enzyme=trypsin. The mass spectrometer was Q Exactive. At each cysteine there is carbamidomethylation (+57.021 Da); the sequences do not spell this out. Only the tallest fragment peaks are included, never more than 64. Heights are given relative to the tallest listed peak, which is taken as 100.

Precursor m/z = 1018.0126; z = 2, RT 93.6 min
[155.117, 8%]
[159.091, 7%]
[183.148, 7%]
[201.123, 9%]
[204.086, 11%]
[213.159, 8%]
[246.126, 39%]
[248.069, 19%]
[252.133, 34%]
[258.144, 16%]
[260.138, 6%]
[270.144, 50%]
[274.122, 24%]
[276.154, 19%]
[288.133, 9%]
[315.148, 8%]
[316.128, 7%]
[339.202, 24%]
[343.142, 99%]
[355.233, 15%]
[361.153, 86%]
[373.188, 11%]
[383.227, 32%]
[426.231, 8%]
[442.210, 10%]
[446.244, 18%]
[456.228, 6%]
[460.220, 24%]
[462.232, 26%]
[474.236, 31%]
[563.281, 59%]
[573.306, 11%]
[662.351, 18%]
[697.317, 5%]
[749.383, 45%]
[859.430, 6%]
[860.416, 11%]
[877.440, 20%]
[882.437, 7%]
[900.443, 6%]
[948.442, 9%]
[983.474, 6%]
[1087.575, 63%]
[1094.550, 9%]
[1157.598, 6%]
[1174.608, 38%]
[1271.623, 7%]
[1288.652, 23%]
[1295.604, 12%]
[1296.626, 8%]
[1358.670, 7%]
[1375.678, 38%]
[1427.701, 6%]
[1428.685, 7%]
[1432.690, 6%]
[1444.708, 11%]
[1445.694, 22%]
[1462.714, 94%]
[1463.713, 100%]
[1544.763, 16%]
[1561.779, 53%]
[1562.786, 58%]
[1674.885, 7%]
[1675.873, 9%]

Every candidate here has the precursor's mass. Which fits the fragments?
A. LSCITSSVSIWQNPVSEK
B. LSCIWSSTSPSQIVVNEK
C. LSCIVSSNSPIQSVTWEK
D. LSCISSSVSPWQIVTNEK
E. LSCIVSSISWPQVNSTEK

C, namely LSCIVSSNSPIQSVTWEK. Matched b and y fragment ions: 6 for A, 7 for B, 17 for C, 8 for D and 11 for E.

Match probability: 0.99
Fragment matches: {"immonium W": 159.091, "b2": 201.123, "IV internal": 213.159, "CI-CO internal": 246.126, "SC internal": 248.069, "y2-H2O": 258.144, "TW-CO internal": 260.138, "CI internal": 274.122, "y2": 276.154, "TW internal": 288.133, "WE internal": 316.128, "PIQ internal": 339.202, "b3-H2O": 343.142, "b3": 361.153, "CIV internal": 373.188, "SPIQ internal": 426.231, "a4": 446.244, "b4-H2O": 456.228, "SCIV internal": 460.220, "y3": 462.232, "b4": 474.236, "y4": 563.281, "b5": 573.306, "y5": 662.351, "y6": 749.383, "y7-H2O": 859.430, "y7-NH3": 860.416, "y7": 877.440, "b9": 948.442, "y9": 1087.575, "y10": 1174.608, "y11-NH3": 1271.623, "y11": 1288.652, "y12": 1375.678, "y13-H2O": 1444.708, "y13-NH3": 1445.694, "y13": 1462.714, "y13 13C": 1463.713, "y14-NH3": 1544.763, "y14": 1561.779, "y14 13C": 1562.786}